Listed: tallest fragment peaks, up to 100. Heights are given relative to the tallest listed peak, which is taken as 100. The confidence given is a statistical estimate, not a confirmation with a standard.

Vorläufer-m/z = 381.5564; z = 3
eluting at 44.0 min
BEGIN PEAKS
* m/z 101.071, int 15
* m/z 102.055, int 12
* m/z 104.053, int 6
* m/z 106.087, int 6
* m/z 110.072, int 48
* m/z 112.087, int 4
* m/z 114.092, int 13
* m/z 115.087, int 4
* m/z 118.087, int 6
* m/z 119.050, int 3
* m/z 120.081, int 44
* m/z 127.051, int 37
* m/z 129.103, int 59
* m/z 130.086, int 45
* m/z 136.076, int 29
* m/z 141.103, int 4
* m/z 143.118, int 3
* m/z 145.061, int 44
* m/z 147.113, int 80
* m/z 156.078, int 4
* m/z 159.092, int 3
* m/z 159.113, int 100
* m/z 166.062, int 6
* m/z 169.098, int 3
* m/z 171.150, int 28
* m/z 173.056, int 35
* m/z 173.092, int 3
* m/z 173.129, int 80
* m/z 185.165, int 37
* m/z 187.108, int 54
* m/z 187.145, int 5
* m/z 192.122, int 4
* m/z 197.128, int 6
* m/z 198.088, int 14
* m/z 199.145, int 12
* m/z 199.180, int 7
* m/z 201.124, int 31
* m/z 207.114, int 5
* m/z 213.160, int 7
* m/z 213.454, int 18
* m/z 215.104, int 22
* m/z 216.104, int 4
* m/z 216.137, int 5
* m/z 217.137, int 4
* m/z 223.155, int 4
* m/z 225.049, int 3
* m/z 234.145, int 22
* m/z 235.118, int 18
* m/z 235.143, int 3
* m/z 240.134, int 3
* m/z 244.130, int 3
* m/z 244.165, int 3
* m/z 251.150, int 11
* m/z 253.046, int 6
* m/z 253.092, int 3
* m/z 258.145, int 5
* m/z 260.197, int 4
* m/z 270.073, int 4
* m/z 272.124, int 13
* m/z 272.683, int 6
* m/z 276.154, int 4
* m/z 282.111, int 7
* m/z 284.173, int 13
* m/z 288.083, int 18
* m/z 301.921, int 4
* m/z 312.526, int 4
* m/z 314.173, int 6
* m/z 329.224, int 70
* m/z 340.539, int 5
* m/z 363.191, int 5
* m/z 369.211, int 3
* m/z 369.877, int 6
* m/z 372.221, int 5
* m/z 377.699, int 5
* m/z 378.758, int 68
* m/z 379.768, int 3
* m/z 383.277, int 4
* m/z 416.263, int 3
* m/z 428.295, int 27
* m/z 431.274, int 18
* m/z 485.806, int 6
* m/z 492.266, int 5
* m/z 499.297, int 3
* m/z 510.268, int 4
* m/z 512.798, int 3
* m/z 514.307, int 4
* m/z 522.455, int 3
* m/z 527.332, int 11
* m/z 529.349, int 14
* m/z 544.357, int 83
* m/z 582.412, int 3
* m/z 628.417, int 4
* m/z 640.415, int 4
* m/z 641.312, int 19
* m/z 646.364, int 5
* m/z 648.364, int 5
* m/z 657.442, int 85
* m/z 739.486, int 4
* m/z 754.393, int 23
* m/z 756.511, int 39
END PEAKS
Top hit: DGDVVILRQK, 99%
PTMs: none | Elemental formula: C49H87N15O16 | From protein: Protein DDI1 homolog 2 (Ddi2, A2ADY9) | Measured neutral mass: 1141.647 Da | Order taken from the database: D1-G2, R8-Q9
Identified fragments: 101.071 (imm. Q), 112.087 (imm. R-NH3), 129.103 (y1-H2O), 130.086 (y1-NH3), 145.061 (a2), 147.113 (y1), 173.056 (b2), 216.137 (y3++), 258.145 (y2-NH3), 270.073 (b3-H2O), 272.124 (int(GDV)), 272.683 (y4++), 288.083 (b3), 314.173 (int(DVV)), 329.224 (y5++), 378.758 (y6++), 383.277 (int(ILR)), 428.295 (y7++), 431.274 (y3), 485.806 (y8++), 527.332 (y4-NH3), 544.357 (y4), 640.415 (y5-NH3), 657.442 (y5), 739.486 (y6-NH3), 756.511 (y6)

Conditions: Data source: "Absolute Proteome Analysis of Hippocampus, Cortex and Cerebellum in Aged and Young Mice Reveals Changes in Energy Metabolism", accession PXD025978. Sampled organism(s): Mus musculus. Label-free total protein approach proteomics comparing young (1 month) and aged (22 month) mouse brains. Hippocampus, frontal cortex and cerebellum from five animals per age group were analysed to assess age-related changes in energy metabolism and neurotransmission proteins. Sample details: strain: C57BL/10J; extract: SDS lysate, MED FASP LysC and trypsin digest. Proteolysis: trypsin. Acquisition: HCD on Q Exactive HF.